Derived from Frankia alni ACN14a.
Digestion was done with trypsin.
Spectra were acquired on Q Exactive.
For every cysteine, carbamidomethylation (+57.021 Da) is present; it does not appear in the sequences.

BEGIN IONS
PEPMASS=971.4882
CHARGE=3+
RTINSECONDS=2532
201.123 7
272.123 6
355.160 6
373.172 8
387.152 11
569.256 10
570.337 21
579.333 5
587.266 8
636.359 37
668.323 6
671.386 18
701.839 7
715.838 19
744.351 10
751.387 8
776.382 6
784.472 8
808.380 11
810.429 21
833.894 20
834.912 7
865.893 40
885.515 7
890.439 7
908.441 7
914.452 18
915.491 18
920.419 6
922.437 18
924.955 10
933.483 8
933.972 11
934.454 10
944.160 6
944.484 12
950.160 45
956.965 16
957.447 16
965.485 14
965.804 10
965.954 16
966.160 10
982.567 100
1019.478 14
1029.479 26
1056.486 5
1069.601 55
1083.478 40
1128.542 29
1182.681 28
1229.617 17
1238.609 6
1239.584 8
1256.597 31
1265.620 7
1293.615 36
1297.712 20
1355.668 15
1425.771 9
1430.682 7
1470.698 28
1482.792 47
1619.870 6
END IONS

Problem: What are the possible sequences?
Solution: DTLRTEM(ox)GYPLHGQDLSPTITPVQAR
Confidence: near certain
Other candidates: -

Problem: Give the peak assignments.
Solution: y5 (570.337) | y6 (671.386) | y7 (784.472) | y8 (885.515) | y9 (982.567) | y10 (1069.601) | y11 (1182.681) | y12 (1297.712) | y13 (1425.771) | y14 (1482.792) | y15(2+) (810.429) | y17(2+) (915.491) | b8 (920.419) | b9 (1083.478) | b11 (1293.615) | b12 (1430.682) | b12(2+) (715.838) | b13(2+) (744.351) | b14(2+) (808.380) | b15(2+) (865.893) | b16(2+) (922.437) | b17(2+) (965.954) | b9-64 (1019.478) | b11-64 (1229.617) | b17-17(2+) (957.447) | b19-17(2+) (1056.486) | a11 (1265.620) | precursor-64(3+) (950.160) | precursor-18(3+) (965.485)
Likely co-fragmented peptide: TVDGVDVQVDYDGPGLHR, charge 2, m/z 971.47; its peaks: b2 (201.123) | b4 (373.172) | y5 (579.333) | b6 (587.266) | y6 (636.359) | y7 (751.387) | y8 (914.452) | y9 (1029.479) | y10 (1128.542) | y11 (1256.597) | y12 (1355.668) | y13 (1470.698)